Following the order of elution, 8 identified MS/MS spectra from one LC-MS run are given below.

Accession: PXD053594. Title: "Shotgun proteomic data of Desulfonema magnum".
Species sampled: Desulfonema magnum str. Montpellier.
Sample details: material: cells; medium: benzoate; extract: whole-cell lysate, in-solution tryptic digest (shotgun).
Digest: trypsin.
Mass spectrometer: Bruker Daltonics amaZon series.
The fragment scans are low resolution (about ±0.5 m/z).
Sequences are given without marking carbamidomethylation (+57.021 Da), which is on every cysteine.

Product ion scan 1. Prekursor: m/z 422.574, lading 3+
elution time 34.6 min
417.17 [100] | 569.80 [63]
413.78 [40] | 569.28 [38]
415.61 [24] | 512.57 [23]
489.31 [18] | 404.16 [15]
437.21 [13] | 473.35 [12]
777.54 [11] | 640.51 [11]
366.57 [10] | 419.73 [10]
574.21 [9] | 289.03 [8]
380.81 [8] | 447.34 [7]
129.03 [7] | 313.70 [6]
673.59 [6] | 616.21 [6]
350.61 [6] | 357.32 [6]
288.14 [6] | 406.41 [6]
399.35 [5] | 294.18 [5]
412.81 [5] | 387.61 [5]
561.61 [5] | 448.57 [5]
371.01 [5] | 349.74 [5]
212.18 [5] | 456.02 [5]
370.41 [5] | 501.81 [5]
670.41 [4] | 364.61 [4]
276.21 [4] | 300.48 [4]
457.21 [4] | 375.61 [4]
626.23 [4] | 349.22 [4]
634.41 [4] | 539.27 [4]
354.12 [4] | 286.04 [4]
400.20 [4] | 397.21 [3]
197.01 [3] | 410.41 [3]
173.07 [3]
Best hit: KIADVIHAENR, confident, 99%
Bonds covered: 5 of 10
Peak labels: y10++ (569.80), y4 (489.31), b7 (777.54), b6 (640.51), y7++ (419.73), y5++ (313.70), y6++ (370.41)

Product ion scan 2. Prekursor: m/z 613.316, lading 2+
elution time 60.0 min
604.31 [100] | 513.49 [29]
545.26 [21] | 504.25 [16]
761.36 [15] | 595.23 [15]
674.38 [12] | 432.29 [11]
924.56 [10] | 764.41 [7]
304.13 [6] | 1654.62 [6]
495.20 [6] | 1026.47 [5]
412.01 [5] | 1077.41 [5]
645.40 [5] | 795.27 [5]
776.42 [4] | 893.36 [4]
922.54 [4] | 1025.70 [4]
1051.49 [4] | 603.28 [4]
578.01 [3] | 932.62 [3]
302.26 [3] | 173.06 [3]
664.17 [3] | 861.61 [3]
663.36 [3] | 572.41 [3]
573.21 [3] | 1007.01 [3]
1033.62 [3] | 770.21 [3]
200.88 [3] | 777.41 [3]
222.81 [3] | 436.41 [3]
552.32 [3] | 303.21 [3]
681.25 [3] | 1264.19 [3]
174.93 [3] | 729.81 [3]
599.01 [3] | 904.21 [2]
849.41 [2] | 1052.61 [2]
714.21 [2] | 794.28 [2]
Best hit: SLTYSEIQER, confident, 99%
Bonds covered: 8 of 9
Peak labels: prec-H2O++ (604.31), y8++ (513.49), y4 (545.26), y8-H2O++ (504.25), y6 (761.36), y5 (674.38), y3 (432.29), y7 (924.56), y2 (304.13), b7-H2O (776.42), b8 (922.54), y8 (1025.70), b9 (1051.49), b3 (302.26), a2 (173.06), b6-H2O (663.36), b9-H2O (1033.62), b7-H2O isotope (777.41), b5 (552.32), b6 (681.25), b9 isotope (1052.61), b7 (794.28)

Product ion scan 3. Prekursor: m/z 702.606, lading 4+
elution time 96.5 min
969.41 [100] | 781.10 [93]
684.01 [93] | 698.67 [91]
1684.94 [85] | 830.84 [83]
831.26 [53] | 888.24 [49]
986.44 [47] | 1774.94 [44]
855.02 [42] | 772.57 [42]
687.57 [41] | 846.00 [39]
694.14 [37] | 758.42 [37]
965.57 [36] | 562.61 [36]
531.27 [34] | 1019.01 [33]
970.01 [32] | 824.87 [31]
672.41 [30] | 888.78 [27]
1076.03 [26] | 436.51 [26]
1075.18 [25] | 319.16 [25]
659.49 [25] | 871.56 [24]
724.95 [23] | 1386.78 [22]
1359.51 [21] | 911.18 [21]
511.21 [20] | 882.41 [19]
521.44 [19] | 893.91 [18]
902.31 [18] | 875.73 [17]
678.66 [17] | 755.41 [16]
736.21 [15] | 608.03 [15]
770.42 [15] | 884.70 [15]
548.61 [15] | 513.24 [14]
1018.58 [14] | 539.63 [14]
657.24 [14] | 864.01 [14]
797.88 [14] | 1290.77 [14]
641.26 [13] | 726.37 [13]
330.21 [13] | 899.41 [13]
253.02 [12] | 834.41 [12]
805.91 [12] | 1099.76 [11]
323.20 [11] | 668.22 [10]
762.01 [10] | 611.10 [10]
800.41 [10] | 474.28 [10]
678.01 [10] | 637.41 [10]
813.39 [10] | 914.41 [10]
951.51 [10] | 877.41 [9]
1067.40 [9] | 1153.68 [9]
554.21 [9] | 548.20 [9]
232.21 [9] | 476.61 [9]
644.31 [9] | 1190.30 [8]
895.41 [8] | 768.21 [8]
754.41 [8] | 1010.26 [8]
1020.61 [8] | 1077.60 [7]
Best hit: RLCVNDNNHPNNIFIDVIKPDGDK, confident, 99%
Bonds covered: 14 of 23
Peak labels: b16++ or b8-NH3 (969.41), b13++ (781.10), y18+++ (684.01), y15 (1684.94), b21+++ (830.84), b23+++ (888.24), b8 (986.44), b14++ (855.02), y7 or b13-H2O++ (772.57), b14-H2O++ (846.00), b6 (758.42), y15+++ or b9++ (562.61), y5 (531.27), b18++ (1075.18), y3 (319.16), y6 (659.49), y8 (871.56), b12++ (724.95), b13+++ (521.44), y7-NH3 (755.41), y16+++ or b15+++ (608.03), y23+++ (884.70), y5-H2O (513.24), b17++ (1018.58), y6++ (330.21), y10 (1099.76), b10++ (611.10), y7-H2O (754.41), b17-NH3++ (1010.26)

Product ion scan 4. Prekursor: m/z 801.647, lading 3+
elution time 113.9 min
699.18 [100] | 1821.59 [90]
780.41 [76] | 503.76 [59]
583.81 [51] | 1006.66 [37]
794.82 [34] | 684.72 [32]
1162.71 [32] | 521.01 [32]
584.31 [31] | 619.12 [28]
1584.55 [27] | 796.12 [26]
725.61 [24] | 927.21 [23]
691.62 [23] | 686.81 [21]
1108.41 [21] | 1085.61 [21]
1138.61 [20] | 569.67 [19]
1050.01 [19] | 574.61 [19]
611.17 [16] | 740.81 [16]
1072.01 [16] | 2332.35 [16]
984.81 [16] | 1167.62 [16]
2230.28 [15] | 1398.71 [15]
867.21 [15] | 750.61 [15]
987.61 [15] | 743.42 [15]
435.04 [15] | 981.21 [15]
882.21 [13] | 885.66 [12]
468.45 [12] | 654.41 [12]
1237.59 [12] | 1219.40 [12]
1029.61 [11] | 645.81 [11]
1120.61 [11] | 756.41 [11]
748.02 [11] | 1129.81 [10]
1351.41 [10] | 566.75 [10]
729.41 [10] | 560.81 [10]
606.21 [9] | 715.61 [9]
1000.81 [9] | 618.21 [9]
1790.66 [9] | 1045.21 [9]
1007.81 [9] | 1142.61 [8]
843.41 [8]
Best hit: CKGCEECVDVCPVEVFEMR, probable, 90%
Bonds covered: 7 of 18
Peak labels: b11++ (699.18), b15 (1821.59), y9++ (583.81), y8 (1006.66), prec-H2O+++ (796.12), b9 (1138.61), b9++ (569.67), y12++ (740.81), b10 (1237.59), y16++ (1029.61), b12++ (748.02), b9-H2O++ (560.81), b5-NH3 (618.21), y8 isotope (1007.81)

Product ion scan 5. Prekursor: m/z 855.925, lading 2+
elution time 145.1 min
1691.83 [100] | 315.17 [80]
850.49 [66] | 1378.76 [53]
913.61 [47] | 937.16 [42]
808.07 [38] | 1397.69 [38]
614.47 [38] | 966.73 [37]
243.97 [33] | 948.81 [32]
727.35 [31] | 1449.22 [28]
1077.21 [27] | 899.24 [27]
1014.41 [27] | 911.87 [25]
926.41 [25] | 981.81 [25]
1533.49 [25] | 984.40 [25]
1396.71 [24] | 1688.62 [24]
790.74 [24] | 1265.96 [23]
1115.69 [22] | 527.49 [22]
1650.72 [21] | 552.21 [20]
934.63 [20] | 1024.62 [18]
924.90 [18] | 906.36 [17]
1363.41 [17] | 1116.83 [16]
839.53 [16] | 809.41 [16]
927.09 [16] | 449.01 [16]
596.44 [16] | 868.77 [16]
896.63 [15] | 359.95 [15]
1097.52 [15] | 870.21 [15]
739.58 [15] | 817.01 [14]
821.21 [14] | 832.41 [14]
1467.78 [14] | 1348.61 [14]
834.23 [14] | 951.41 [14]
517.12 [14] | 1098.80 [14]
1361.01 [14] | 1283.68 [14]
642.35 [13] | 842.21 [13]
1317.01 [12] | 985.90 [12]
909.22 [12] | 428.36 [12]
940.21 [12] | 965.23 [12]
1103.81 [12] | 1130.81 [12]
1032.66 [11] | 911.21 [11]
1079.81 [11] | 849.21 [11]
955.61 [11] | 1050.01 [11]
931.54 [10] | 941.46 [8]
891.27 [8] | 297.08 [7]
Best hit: FFSDVSDDALSVIAPK, confident, 99%
Bonds covered: 8 of 15
Peak labels: y3 (315.17), b13-H2O (1378.76), y9 (913.61), y6 (614.47), y2 (243.97), y7 (727.35), b9 (984.40), b13 (1396.71), y11 (1115.69), y5 (527.49), y11 isotope (1116.83), b5 or y6-H2O (596.44), y9-NH3 (896.63), b10 (1097.52), b14 (1467.78), b12 (1283.68), y4 (428.36), y3-H2O (297.08)

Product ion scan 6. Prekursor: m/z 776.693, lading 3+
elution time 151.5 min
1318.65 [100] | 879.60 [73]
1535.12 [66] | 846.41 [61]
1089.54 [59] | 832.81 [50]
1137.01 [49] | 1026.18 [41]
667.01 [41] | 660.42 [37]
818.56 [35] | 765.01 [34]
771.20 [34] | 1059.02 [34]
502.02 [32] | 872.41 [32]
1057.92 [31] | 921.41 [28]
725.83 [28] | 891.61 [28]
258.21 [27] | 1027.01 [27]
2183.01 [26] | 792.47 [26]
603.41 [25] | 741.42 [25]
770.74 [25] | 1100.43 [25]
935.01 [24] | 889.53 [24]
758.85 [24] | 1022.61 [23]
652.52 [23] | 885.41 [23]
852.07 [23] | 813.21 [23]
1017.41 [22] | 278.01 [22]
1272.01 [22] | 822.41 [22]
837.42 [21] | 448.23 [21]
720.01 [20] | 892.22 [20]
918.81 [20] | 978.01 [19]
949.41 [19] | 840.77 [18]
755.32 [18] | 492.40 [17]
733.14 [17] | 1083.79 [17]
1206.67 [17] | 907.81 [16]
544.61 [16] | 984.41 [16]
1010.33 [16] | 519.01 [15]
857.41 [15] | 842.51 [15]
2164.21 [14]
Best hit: TIAETSEFNLVLMSDNADVMK, probable, 90%
Bonds covered: 5 of 20
Peak labels: b12 (1318.65), y8 or b8 (879.60), b19++ (1026.18), prec-H2O+++ (771.20), y19++ (1057.92), y13++ or b13++ (725.83), a3 (258.21), y7 (792.47), b6 or b11++ (603.41), b19-H2O++ (1017.41), y2 (278.01), y4 (492.40), y9 (1010.33)

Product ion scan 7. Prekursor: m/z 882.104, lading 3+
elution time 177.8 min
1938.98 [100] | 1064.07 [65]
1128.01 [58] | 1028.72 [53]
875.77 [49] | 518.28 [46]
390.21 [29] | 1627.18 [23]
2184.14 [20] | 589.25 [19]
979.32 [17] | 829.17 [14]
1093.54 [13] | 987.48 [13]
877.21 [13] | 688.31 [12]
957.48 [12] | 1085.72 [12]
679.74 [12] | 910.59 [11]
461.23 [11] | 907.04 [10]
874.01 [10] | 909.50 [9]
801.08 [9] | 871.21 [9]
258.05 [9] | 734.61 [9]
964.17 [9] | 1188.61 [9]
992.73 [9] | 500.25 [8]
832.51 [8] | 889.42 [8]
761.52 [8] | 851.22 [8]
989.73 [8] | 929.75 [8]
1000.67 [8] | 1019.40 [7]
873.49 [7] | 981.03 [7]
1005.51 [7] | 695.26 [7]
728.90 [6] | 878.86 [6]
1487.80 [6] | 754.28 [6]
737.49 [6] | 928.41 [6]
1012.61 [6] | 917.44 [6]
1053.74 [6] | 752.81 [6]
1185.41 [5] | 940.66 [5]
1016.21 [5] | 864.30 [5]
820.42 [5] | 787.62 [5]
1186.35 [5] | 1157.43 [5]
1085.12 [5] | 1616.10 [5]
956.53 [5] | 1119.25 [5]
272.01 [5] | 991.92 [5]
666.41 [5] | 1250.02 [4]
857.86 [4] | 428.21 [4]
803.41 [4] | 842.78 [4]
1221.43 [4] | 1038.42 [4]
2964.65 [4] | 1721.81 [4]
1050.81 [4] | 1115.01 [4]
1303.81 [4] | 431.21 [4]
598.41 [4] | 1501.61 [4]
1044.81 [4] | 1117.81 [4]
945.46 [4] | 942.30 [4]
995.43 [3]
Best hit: ESGGSVEAVDNEIVDGVVTVVAGADQK, confident, 98%
Bonds covered: 10 of 26
Peak labels: b20-H2O (1938.98), b22++ (1064.07), b24++ (1128.01), b21++ (1028.72), prec-H2O+++ (875.77), y5 (518.28), y3 (390.21), b23 (2184.14), y6 (589.25), b20++ (979.32), b17++ (829.17), y10 (987.48), y7 (688.31), y14++ (679.74), y4 (461.23), y2-NH3 (258.05), y5-H2O (500.25), b21-H2O++ (1019.40), b18++ (878.86), b17-H2O++ (820.42), y8 (787.62), b12-NH3 (1157.43), b24-H2O++ (1119.25), b15 (1501.61)

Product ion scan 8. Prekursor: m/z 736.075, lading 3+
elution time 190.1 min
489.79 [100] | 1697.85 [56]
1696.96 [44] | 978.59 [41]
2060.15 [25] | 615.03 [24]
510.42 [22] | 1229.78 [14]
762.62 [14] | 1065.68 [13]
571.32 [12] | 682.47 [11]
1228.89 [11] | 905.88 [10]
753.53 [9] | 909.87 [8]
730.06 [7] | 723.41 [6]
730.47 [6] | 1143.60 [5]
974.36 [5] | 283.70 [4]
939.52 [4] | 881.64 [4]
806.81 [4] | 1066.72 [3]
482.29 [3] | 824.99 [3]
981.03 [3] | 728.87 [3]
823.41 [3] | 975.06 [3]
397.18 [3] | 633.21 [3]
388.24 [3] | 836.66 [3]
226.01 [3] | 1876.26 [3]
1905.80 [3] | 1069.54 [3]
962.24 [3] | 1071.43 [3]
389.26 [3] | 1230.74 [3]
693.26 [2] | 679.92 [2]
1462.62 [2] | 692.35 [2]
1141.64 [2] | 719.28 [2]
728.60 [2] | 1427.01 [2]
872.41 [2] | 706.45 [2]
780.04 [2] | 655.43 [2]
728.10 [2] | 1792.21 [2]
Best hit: VALLLPDTEIYPQAFFGAIK, confident, 99%
Bonds covered: 13 of 19
Peak labels: y9++ (489.79), y15 isotope (1697.85), y15 (1696.96), y9 (978.59), b19 (2060.15), b11++ (615.03), b5 (510.42), b10 (1065.68), y10++ (571.32), y6 (682.47), b11 (1228.89), y16++ (905.88), y7 (753.53), b18++ (974.36), y8 (881.64), b10 isotope (1066.72), b8 (823.41), y4 (388.24), b15++ (836.66), y17++ (962.24), y12++ (692.35), y10 (1141.64)